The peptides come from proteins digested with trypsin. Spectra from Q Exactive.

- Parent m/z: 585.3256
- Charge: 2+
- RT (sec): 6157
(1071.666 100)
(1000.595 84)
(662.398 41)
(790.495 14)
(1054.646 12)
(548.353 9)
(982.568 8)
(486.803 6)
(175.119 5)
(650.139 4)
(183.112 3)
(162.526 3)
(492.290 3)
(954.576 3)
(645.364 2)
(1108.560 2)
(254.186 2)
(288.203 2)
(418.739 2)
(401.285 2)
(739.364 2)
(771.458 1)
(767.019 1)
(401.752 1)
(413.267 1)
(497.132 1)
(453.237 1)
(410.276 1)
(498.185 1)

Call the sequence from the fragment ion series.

Precursor record: m/z 585.3256 | charge 2+ | neutral mass 1168.637 Da.

For the y series, read from the C-terminus and start from water plus a proton (19.018):
y1 175.119: +156.101 = R
y2 288.203: +113.084 = L/I
y3 401.285: +113.082 = L/I
y4 548.353: +147.068 = F
y5 662.398: +114.045 = N
y6 790.495: +128.097 = K
From the final y ion to the whole peptide (MH+): 379.15 = a gap, left open

That gives <379.15>KNFLLR; these steps do not settle the rest. Read L as L or I.

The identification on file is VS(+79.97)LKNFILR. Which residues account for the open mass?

379.15 = VS(+79.97)L (calculated 379.151)
The whole peptide comes to 1168.637 Da, against 1168.637 measured.

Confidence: 0.99
Peak identities: 175.12: y1 +R, 288.20: y2 +L, 401.29: y3 +I, 548.35: y4 +F, 662.40: y5 +N, 790.50: y6 +K, 645.36: y5-NH3, 486.80: y8-H3PO4++, 410.28: b4-H3PO4